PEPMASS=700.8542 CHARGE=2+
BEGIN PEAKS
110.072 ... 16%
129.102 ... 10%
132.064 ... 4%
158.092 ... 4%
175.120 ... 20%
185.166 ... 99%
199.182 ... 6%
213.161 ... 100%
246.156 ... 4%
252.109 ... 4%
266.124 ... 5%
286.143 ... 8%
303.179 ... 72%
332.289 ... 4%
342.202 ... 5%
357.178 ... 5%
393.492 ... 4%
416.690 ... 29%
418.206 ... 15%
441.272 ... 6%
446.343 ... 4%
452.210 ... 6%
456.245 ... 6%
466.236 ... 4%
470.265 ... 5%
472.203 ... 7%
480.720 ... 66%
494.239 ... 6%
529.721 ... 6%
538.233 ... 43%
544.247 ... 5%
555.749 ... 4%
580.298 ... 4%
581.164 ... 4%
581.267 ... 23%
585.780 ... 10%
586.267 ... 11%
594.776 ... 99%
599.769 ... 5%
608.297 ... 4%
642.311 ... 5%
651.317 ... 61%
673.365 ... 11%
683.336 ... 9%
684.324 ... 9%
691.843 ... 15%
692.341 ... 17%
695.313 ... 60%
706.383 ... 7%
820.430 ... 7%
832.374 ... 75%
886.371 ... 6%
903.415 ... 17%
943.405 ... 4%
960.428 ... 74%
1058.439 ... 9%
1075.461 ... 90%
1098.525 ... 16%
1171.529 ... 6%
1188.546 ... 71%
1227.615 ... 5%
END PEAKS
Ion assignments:
175.120	y_1 +R
246.156	y_2 +A
303.179	y_3 +G
418.206	y_4 +D
581.267	y_5 +Y
695.313	y_6 +N
832.374	y_7 +H
416.690	y_7²⁺
903.415	y_8 +A
452.210	y_8²⁺
960.428	y_9 +G
480.720	y_9²⁺
1075.461	y_10 +D
538.233	y_10²⁺
1188.546	y_11 +L
594.776	y_11²⁺
651.317	y_12²⁺ +L
213.161	b_2 +VL
441.272	b_4 +LD
706.383	b_7 +GAH
820.430	b_8 +N
1098.525	b_10 +YD
158.092	y_1-NH3
943.405	y_9-NH3
472.203	y_9-NH3²⁺
1058.439	y_10-NH3
529.721	y_10-NH3²⁺
586.267	y_11-NH3²⁺
642.311	y_12-H2O²⁺
185.166	a_2
691.843	precursor-H2O²⁺
692.341	precursor-NH3²⁺
252.109	int(HN)
266.124	int(GAH)
286.143	int(LDG)
342.202	int(LLD)
357.178	int(LDGA)
110.072	immonium H
Rank 1: VLLDGAHNYDGAR
Match confidence: 0.99
Elemental formula: C60H93N19O20 | Calculated mass: 1399.6844 Da | Error: +6.7 ppm | Explained intensity: 90% | Protein: tetrahydrofolate synthase (DEACI_0067, A0A8S0Y1E5) | Observed mass: 1399.694 Da

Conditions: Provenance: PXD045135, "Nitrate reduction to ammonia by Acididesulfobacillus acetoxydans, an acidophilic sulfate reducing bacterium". Sample from Acididesulfobacillus acetoxydans. Sample details: strain: DSM 29876; material: cells; medium: anoxic basal medium with glycerol and yeast extract; time: mid-exponential phase; treatment: nitrate as electron acceptor (20 mM nitrate). The proteins underwent trypsin digestion. Fragmentation by HCD; spectra measured on Orbitrap Exploris 480.